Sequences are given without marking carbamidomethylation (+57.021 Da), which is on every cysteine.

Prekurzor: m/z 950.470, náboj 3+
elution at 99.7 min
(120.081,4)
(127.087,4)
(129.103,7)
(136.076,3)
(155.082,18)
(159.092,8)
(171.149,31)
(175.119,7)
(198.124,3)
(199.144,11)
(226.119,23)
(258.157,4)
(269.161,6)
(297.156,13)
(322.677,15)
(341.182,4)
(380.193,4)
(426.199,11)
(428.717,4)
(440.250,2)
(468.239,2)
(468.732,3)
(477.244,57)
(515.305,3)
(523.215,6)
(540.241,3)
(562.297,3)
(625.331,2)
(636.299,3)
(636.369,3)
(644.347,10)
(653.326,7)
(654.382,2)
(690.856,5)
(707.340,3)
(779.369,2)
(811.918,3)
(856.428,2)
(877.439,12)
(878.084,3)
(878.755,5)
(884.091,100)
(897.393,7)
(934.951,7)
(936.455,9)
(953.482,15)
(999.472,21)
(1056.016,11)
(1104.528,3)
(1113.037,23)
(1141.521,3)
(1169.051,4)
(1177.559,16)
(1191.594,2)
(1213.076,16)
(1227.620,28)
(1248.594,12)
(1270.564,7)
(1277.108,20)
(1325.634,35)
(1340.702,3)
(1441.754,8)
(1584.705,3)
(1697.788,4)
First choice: VVPGAAENIEDMLEWAGIPPDESPRR as its M+1 isotope (90%)
PTMs: none; Elemental formula: C124H194N34O41S; Backbone bonds with an ion: 19 of 25; From protein: Nondiscriminating glutamyl-tRNA synthetase EARS2, mitochondrial (EARS2, Q5JPH6); Residues: 83-108
Peak identities: y1 +R 175.119 | y4 +SPR 515.305 | y4²⁺ 258.157 | y5 +E 644.347 | y5²⁺ 322.677 | y6²⁺ +D 380.193 | y7 +P 856.428 | y7²⁺ 428.717 | y8 +P 953.482 | y8²⁺ 477.244 | y10²⁺ +GI 562.297 | y12²⁺ +WA 690.856 | y14²⁺ +LE 811.918 | y15²⁺ +M 877.439 | y16²⁺ +D 934.951 | y17²⁺ +E 999.472 | y18²⁺ +I 1056.016 | y19²⁺ +N 1113.037 | y20²⁺ +E 1177.559 | y21²⁺ +A 1213.076 | y22²⁺ +A 1248.594 | y23²⁺ +G 1277.108 | y24²⁺ +P 1325.634 | y24³⁺ 884.091 | b2 +VV 199.144 | y8-NH3 936.455 | y8-H2O²⁺ 468.239 | y8-NH3²⁺ 468.732 | y19-NH3²⁺ 1104.528 | y20-NH3²⁺ 1169.051 | a2 171.149 | internal PG-CO 127.087 | internal PG 155.082 | internal PGA 226.119 | internal PGAA 297.156 | internal PGAAE 426.199 | internal PGAAEN 540.241 | immonium W 159.092
Probably co-isolated: GVTTVTLPMIFNSSYLR [z=2] - y5 625.331 | y10 1227.620 | y11 1340.702 | y12 1441.754

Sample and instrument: This one is from Homo sapiens. Experimental condition: material: kidney tissue; method: LC-MS/MS, Q Exactive HF. Proteolysis was carried out with trypsin. These are HCD spectra.